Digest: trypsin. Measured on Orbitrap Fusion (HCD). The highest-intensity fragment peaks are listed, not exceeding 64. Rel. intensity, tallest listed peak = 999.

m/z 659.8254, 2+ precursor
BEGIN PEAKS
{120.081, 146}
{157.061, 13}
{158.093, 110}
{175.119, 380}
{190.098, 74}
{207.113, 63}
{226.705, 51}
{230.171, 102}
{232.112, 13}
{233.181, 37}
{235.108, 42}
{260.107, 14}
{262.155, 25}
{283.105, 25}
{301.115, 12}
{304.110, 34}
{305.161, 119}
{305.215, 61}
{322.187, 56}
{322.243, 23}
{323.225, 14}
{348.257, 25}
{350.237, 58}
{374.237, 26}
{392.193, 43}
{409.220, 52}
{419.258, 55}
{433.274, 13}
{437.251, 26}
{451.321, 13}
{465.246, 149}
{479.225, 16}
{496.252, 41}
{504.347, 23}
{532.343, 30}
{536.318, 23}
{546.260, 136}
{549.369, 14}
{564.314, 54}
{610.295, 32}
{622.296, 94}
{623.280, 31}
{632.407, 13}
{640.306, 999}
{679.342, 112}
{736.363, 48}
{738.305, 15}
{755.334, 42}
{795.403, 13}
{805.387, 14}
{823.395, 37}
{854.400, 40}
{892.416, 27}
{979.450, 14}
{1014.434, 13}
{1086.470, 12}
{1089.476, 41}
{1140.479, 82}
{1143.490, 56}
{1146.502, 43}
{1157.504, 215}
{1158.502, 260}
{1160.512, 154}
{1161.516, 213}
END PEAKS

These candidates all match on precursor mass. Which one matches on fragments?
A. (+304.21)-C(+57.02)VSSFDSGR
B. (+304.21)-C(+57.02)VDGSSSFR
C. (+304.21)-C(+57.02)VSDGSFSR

B

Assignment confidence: firm
Labelled peaks: imm(F) (120.081) | y1-NH3 (158.093) | y1 (175.119) | internal SF-CO (207.113) | internal SF (235.108) | y2-NH3 (305.161) | intact tag (305.215) | y2 (322.187) | y3-NH3 (392.193) | y3 (409.220) | a1 (437.251) | b1 (465.246) | y4-NH3 (479.225) | y4 (496.252) | a2 (536.318) | b2 (564.314) | y6-H2O (622.296) | y6-NH3 (623.280) | y6 (640.306) | b3 (679.342) | b4 (736.363) | y7-NH3 (738.305) | y7 (755.334) | a5 (795.403) | b5-H2O (805.387) | b5 (823.395) | y8 (854.400) | b6-H2O (892.416) | b7-H2O (979.450)